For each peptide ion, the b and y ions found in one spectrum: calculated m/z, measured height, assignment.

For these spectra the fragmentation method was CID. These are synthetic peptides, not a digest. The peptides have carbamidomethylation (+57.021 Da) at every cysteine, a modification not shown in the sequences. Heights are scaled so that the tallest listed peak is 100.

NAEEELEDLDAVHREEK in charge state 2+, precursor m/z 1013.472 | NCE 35
405.198:4 y3+
444.173:2 b4+
492.249:4 y8++
548.791:6 y9++
561.299:17 y4+
573.215:9 b5+
606.304:7 y10++
670.826:6 y11++
686.299:7 b6+
698.358:52 y5+
727.368:19 y12++
733.326:6 b13++
791.889:9 y13++
797.426:24 y6+
811.376:13 b14++
815.342:19 b7+
856.410:26 y14++
868.464:100 y7+
875.898:20 b15++
920.932:28 y15++
930.369:20 b8+
940.419:56 b16++
956.450:28 y16++
983.490:43 y8+
1043.453:7 b9+
1096.575:57 y9+
1158.480:17 b10+
1211.601:28 y10+
1229.517:7 b11+
1328.585:7 b12+
1340.644:17 y11+
1453.728:11 y12+
1465.644:17 b13+
1582.771:4 y13+
1621.745:6 b14+
1711.813:4 y14+
1750.788:4 b15+
1879.830:6 b16+

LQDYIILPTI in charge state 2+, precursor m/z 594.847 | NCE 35
233.150:3 y2+
330.202:28 y3+
443.286:82 y4+
520.240:5 b4+
556.370:13 y5+
633.324:21 b5+
669.455:4 y6+
746.408:100 b6+
832.518:1 y7+
859.492:40 b7+
1057.593:4 b9+

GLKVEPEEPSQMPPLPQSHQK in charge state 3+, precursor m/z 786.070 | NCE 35
299.208:2 b3+
312.689:3 b6++
362.690:3 y6++
398.276:6 b4+
412.230:1 y3+
467.759:2 y8++
499.262:4 y4+
516.285:100 y9++
527.319:21 b5+
581.805:10 y10++
597.804:10 b11++
624.372:2 b6+
627.321:1 y5+
645.835:3 y11++
663.324:27 b12++
689.351:2 y12++
711.850:6 b13++
724.374:25 y6+
737.877:27 y13++
753.414:8 b7+
760.377:3 b14++
802.398:4 y14++
816.919:10 b15++
837.458:2 y7+
866.920:1 y15++
882.457:14 b8+
915.446:63 y16++
929.474:1 b17++
934.510:20 y8+
972.990:2 b18++
979.967:24 y17++
1029.502:43 y18++
1031.563:80 y9+
1041.520:8 b19++
1066.542:2 b10+
1093.549:2 y19++
1105.549:5 b20++
1162.604:6 y10+
1194.600:10 b11+
1325.641:35 b12+
1474.747:1 y13+
1632.830:1 b15+

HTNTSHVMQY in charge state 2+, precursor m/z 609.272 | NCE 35
182.081:1 y1+
239.114:3 b2+
310.140:12 y2+
339.651:4 b6++
389.186:8 b7++
441.180:13 y3+
454.204:5 b4+
454.706:12 b8++
518.735:100 b9++
540.249:4 y4+
541.237:3 b5+
677.308:4 y5+
678.295:9 b6+
764.340:3 y6+
777.364:25 b7+
908.404:25 b8+
979.430:4 y8+
1036.463:3 b9+
1080.478:4 y9+

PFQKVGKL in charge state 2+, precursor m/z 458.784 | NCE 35
132.102:1 y1+
245.128:19 b2+
260.197:13 y2+
300.679:1 b5++
317.218:8 y3+
336.724:1 y6++
373.187:80 b3+
393.237:100 b7++
410.258:10 y7++
416.287:8 y4+
501.282:5 b4+
544.382:12 y5+
600.350:30 b5+
657.372:2 b6+
672.440:37 y6+
785.467:3 b7+
819.509:13 y7+

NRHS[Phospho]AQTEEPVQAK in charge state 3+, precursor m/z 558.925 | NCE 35
218.150:5 y2+
271.151:12 b2+
323.626:3 b5++
346.208:5 y3+
387.656:47 b6++
408.210:10 b3+
438.180:8 b7++
445.277:10 y4+
451.235:10 y8++
502.701:33 b8++
515.264:30 y9++
542.330:100 y5+
550.783:12 y10++
567.222:8 b9++
575.209:3 b4+
615.749:5 b10++
646.246:3 b5+
665.283:5 b11++
671.372:40 y6+
702.811:12 y12++
729.312:12 b12++
764.831:5 b13++
774.304:12 b6+
800.415:30 y7+
901.463:33 y8+